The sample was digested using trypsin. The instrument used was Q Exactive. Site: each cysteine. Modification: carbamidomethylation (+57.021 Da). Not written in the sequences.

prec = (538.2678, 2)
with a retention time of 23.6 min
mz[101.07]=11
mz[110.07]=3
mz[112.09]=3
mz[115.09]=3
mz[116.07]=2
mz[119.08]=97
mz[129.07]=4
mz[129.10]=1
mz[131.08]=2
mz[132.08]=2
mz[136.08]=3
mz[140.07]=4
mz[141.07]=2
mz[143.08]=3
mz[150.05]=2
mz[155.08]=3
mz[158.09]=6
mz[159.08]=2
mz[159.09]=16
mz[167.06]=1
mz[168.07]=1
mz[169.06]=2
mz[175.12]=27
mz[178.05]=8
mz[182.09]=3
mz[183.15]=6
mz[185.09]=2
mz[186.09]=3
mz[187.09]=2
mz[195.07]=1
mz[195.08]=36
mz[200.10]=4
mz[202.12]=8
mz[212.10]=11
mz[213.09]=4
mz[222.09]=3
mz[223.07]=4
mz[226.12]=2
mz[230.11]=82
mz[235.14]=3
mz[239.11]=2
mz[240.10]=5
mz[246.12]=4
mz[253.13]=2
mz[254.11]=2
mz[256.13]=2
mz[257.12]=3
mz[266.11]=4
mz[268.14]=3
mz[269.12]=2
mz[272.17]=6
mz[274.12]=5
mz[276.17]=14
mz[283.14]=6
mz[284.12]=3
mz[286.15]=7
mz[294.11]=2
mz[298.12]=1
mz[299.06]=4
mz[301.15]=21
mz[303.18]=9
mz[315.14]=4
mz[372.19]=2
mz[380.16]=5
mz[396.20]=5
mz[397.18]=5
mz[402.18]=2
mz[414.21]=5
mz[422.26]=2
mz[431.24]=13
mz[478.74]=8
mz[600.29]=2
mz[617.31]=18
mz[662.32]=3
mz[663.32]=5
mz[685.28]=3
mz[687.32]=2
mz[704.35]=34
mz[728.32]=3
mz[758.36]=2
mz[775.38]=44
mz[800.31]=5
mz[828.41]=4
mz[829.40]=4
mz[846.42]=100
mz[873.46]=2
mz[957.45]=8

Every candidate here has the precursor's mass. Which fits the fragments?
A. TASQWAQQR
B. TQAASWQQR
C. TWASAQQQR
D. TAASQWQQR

Result: B, TQAASWQQR. Matched b and y fragment ions: 3 for A, 10 for B, 3 for C and 4 for D.

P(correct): 0.99
Fragment annotation: 101.07 Imm-Q | 112.09 Imm-R-NH3 | 115.09 int. AA-CO | 131.08 int. AS-CO | 141.07 int. AS-H2O | 143.08 int. AA | 158.09 y1-NH3 | 159.08 int. AS | 159.09 Imm-W | 175.12 y1 | 200.10 int. QA | 202.12 a2 | 212.10 b2-H2O | 213.09 b2-NH3 | 230.11 b2 | 246.12 int. SW-CO | 257.12 int. QQ | 274.12 int. SW | 283.14 b3-H2O | 284.12 b3-NH3 | 286.15 y2-NH3 | 301.15 b3 | 303.18 y2 | 315.14 int. WQ | 372.19 b4 | 402.18 int. SWQ | 414.21 y3-NH3 | 431.24 y3 | 478.74 y8-H2O 2+ | 600.29 y4-NH3 | 617.31 y4 | 687.32 y5-NH3 | 704.35 y5 | 758.36 y6-NH3 | 775.38 y6 | 828.41 y7-H2O | 829.40 y7-NH3 | 846.42 y7 | 957.45 y8-NH3